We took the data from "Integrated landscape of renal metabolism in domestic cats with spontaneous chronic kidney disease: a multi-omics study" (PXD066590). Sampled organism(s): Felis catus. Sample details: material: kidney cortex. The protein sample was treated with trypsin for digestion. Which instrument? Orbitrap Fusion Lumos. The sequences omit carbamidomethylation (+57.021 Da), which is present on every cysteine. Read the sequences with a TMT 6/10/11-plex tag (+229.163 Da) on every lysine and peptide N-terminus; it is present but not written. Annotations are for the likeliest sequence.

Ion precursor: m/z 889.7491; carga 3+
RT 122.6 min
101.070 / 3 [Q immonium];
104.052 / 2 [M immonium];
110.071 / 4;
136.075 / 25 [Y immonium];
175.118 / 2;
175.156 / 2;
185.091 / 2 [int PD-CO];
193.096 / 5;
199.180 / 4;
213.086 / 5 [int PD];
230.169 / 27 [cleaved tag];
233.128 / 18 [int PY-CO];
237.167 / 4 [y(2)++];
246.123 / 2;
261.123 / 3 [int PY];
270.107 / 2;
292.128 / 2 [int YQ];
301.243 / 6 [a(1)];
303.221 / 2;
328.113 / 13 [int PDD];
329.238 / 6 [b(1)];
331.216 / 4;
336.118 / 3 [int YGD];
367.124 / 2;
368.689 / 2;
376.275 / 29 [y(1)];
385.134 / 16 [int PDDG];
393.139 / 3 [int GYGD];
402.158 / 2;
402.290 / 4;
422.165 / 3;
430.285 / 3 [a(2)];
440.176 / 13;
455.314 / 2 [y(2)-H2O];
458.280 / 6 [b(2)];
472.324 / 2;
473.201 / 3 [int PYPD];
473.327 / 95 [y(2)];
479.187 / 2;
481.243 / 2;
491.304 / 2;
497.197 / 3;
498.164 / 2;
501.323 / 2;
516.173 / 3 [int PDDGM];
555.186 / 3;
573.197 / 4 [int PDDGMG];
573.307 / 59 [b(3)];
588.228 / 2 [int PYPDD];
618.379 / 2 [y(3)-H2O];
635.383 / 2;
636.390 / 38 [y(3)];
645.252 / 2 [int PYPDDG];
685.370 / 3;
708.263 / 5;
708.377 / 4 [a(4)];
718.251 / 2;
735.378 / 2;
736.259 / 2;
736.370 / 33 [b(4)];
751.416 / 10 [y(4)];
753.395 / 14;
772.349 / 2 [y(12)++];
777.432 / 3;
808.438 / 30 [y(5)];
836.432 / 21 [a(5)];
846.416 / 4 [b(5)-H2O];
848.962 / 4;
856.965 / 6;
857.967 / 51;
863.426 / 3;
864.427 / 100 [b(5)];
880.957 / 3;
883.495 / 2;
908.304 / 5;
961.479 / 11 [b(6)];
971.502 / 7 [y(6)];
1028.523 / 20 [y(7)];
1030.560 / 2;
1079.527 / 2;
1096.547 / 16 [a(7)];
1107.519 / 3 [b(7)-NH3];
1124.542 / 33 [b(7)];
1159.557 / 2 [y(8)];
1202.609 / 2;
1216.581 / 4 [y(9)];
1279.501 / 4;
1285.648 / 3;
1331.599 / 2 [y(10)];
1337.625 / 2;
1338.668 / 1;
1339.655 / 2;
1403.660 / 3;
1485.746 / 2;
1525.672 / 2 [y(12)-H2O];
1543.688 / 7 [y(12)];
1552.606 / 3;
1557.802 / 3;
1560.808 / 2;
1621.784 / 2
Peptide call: VEDYQPYPDDGMGYGDYPK, confident
Intensity explained: 77%; Protein match: Complex I-ASHI (NMRK1, A0ABI7YWV1); Measured neutral mass: 2666.225 Da; Order not fixed by the main ion series: P8-D9